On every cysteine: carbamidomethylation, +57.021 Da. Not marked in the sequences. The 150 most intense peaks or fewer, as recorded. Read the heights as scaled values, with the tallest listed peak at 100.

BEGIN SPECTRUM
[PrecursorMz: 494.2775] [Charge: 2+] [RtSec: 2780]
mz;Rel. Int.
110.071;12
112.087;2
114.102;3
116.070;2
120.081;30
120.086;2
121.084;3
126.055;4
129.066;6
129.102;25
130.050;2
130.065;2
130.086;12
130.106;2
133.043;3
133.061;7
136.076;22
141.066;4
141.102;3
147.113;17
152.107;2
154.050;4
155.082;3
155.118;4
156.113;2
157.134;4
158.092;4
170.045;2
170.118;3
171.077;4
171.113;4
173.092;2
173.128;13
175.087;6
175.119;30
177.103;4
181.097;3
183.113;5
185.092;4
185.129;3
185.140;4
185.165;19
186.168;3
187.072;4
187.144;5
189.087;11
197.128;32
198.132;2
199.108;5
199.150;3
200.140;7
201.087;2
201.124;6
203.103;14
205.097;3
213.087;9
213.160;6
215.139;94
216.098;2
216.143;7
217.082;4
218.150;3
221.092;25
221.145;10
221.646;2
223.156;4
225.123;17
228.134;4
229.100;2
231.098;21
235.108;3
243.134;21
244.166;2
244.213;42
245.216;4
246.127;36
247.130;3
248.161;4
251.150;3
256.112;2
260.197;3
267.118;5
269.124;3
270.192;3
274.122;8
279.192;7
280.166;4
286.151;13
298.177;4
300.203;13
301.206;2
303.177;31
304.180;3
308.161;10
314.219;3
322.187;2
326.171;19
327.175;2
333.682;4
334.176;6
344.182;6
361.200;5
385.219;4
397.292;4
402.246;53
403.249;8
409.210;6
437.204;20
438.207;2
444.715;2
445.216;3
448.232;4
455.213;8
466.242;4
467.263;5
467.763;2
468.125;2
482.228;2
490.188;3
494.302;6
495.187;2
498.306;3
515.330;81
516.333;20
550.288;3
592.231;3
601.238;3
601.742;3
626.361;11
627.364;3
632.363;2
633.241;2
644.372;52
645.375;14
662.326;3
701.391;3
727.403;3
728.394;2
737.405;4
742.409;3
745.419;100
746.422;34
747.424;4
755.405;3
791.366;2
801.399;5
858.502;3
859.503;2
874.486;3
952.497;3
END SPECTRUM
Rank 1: ELTELVQR (confident, 99%)
Molecular formula: C42H74N12O15
Backbone bonds with an ion: 7 of 7
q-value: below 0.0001
From protein: Dipeptidyl peptidase 3 (EHI_110750, C4LUC2)
Taxon: Entamoeba histolytica
Measured neutral mass: 986.540 Da
Identified fragments:
112.087 immonium R-NH3
158.092 y1-NH3
175.119 y1
185.165 int(LV-CO)
186.168 int(LV-CO) iso1
200.140 int(VQ-CO)
203.103 int(TE-CO)
213.087 int(TE-H2O)
213.160 int(LV)
215.139 a2
216.143 a2 iso1
225.123 b2-H2O
228.134 int(VQ)
231.098 int(TE)
243.134 b2
286.151 y2-NH3
303.177 y2
304.180 y2 iso1
326.171 b3-H2O
327.175 b3-H2O iso1
344.182 b3
385.219 y3-NH3
402.246 y3
403.249 y3 iso1
455.213 b4-H2O
498.306 y4-NH3
515.330 y4
516.333 y4 iso1
626.361 y5-H2O
627.364 y5-H2O iso1
644.372 y5
645.375 y5 iso1
727.403 y6-H2O
728.394 y6-NH3
745.419 y6
746.422 y6 iso1
747.424 y6 iso2
858.502 y7
859.503 y7 iso1

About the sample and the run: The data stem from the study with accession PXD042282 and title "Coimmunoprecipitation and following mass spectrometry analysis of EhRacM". The sample under study is from Entamoeba histolytica HM-1:IMSS. Conditions of this sample: strain: HM-1:IMSS; material: trophozoites; genotype: HA-EhRacM overexpression; treatment: DSP crosslinking; medium: BIS medium; extract: anti-HA co-immunoprecipitation eluate. Digestion was done with trypsin. These spectra were measured on Orbitrap Fusion Lumos.